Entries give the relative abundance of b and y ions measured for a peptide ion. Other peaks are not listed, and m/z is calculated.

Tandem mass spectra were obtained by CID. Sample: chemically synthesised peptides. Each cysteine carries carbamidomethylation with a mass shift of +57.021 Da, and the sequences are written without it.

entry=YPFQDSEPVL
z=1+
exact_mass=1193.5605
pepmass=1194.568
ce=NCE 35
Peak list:
408.192, 19 b3+; 536.250, 56 b4+; 544.298, 4 y5+; 651.277, 275 b5+; 659.325, 2 y6+; 738.309, 59 b6+; 787.383, 48 y7+; 867.352, 999 b7+; 934.452, 18 y8+; 964.405, 48 b8+
1031.504, 18 y9+; 1063.473, 525 b9+
END

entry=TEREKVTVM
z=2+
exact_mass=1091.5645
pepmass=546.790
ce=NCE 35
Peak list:
231.098, 34 b2+; 249.127, 109 y2+; 322.672, 23 b5++; 350.174, 48 y3+; 372.206, 169 b6++; 387.199, 48 b3+; 422.730, 219 b7++; 431.744, 180 y7++; 449.243, 255 y4+; 472.264, 999 b8++
496.266, 31 y8++; 516.241, 109 b4+; 577.338, 22 y5+; 644.336, 154 b5+; 706.380, 16 y6+; 743.405, 456 b6+; 844.452, 135 b7+; 862.482, 25 y7+; 943.521, 50 b8+; 991.524, 1 y8+
END

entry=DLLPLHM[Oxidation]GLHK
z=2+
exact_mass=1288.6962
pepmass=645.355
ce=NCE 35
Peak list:
229.118, 160 b2+; 284.172, 28 y2+; 301.160, 3 y5++; 342.202, 65 b3+; 345.203, 7 b6++; 369.689, 48 y6++; 397.256, 9 y3+; 426.231, 22 y7++; 439.255, 23 b4+; 447.231, 5 b8++
454.277, 32 y4+; 474.758, 999 y8++; 531.300, 210 y9++; 552.339, 25 b5+; 572.303, 164 b10++; 587.842, 181 y10++; 601.313, 92 y5+; 689.398, 28 b6+; 738.372, 120 y6+; 836.433, 20 b7+
851.456, 27 y7+; 893.455, 6 b8+; 948.508, 519 y8+; 1006.539, 45 b9+; 1061.592, 14 y9+; 1143.598, 72 b10+
END

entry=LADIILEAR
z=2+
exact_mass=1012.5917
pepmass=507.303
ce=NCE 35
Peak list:
175.119, 46 y1+; 185.128, 154 b2+; 246.156, 143 y2+; 300.155, 262 b3+; 301.187, 41 y5++; 375.199, 454 y3+; 413.239, 478 b4+; 415.243, 41 y7++; 450.761, 7 y8++; 488.283, 999 y4+
526.324, 485 b5+; 601.367, 994 y5+; 639.408, 317 b6+; 714.451, 178 y6+; 768.450, 134 b7+; 829.478, 642 y7+; 839.487, 70 b8+; 900.515, 41 y8+
END

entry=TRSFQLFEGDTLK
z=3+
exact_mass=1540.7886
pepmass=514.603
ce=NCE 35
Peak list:
147.113, 6 y1+; 173.098, 10 b3++; 181.126, 1 y3++; 246.632, 6 b4++; 258.156, 14 b2+; 260.197, 26 y2+; 267.150, 4 y5++; 310.661, 101 b5++; 331.671, 37 y6++; 361.245, 19 y3+
367.203, 302 b6++; 405.206, 368 y7++; 440.737, 590 b7++; 461.748, 181 y8++; 476.271, 43 y4+; 492.257, 63 b4+; 505.259, 632 b8++; 533.293, 394 y5+; 591.283, 23 b10++; 599.311, 5 y10++
620.315, 200 b5+; 641.807, 16 b11++; 642.827, 32 y11++; 662.336, 567 y6+; 698.349, 999 b12++; 720.878, 7 y12++; 733.399, 265 b6+; 809.404, 329 y7+; 880.468, 42 b7+; 922.488, 66 y8+
1050.547, 2 y9+
END

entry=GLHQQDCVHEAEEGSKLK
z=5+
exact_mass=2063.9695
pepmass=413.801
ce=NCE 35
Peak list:
130.102, 16 y3+++; 147.113, 25 y1+; 159.113, 2 y4+++; 171.113, 61 b2+; 178.120, 3 y5+++; 218.619, 32 b4++; 221.134, 3 y6+++; 238.166, 19 y4++; 260.197, 74 y2+; 264.148, 5 y7+++
266.676, 226 y5++; 282.648, 61 b5++; 308.172, 57 b3+; 331.198, 223 y6++; 340.162, 111 b6++; 359.163, 49 b9+++; 376.528, 178 y10+++; 388.292, 43 y3+; 395.719, 34 y7++; 402.177, 187 b10+++
409.551, 3 y11+++; 420.177, 28 b7++; 425.856, 12 b11+++; 436.230, 222 b4+; 462.894, 747 y12+++; 468.870, 61 b12+++; 495.759, 186 y9++; 501.237, 999 y13+++; 511.884, 37 b13+++; 532.345, 116 y5+
538.241, 155 b9++; 559.902, 8 b15+++; 564.288, 110 y10++; 564.289, 110 b5+; 586.609, 8 y15+++; 602.601, 17 b16+++; 613.822, 53 y11++; 638.280, 35 b11++; 640.295, 4 b17+++; 661.388, 35 y6+
679.316, 15 b6+; 702.802, 55 b12++; 751.351, 1 y13++; 767.323, 9 b13++; 790.430, 7 y7+; 795.834, 2 b14++; 815.380, 1 y14++; 839.346, 1 b7+; 839.350, 1 b15++; 861.468, 1 y8+
938.415, 2 b8+; 1127.569, 1 y10+
END

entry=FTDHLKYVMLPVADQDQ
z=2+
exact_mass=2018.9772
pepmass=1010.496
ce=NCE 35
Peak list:
364.150, 2 b3+; 390.162, 27 y3+; 501.209, 22 b4+; 505.189, 31 y4+; 568.284, 6 b9++; 576.226, 61 y5+; 614.293, 93 b5+; 673.352, 4 b11++; 675.294, 13 y6+; 722.886, 27 b12++
742.388, 46 b6+; 758.405, 33 b13++; 760.395, 8 y13++; 772.347, 967 y7+; 815.919, 21 b14++; 828.924, 270 y14++; 879.948, 48 b15++; 885.431, 240 y8+; 886.438, 415 y15++; 905.452, 39 b7+
936.962, 23 y16++; 937.461, 539 b16++; 1004.520, 9 b8+; 1016.472, 7 y9+; 1115.540, 26 y10+; 1135.560, 217 b9+; 1248.645, 999 b10+; 1278.604, 39 y11+; 1345.697, 11 b11+; 1406.698, 52 y12+
1444.766, 124 b12+; 1515.803, 77 b13+; 1519.782, 19 y13+; 1630.830, 58 b14+; 1656.841, 2 y14+; 1758.888, 5 b15+; 1873.915, 1 b16+
END

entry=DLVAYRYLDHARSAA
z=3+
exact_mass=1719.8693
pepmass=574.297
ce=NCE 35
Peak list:
229.118, 105 b2+; 238.135, 3 y5++; 248.124, 4 y3+; 306.664, 65 y6++; 328.187, 44 b3+; 364.178, 15 y7++; 399.224, 14 b4+; 404.225, 28 y4+; 420.720, 5 y8++; 441.229, 24 b7++
475.262, 74 y5+; 502.251, 28 y9++; 555.285, 32 b9++; 580.302, 6 y10++; 612.321, 140 y6+; 623.814, 32 b10++; 659.333, 20 b11++; 661.834, 228 y11++; 697.352, 999 y12++; 718.388, 17 b6+
727.348, 54 y7+; 746.886, 994 y13++; 780.900, 16 b13++; 803.428, 10 y14++; 816.418, 35 b14++; 840.432, 6 y8+; 881.452, 66 b7+; 994.536, 9 b8+; 1003.496, 4 y9+; 1109.563, 35 b9+
END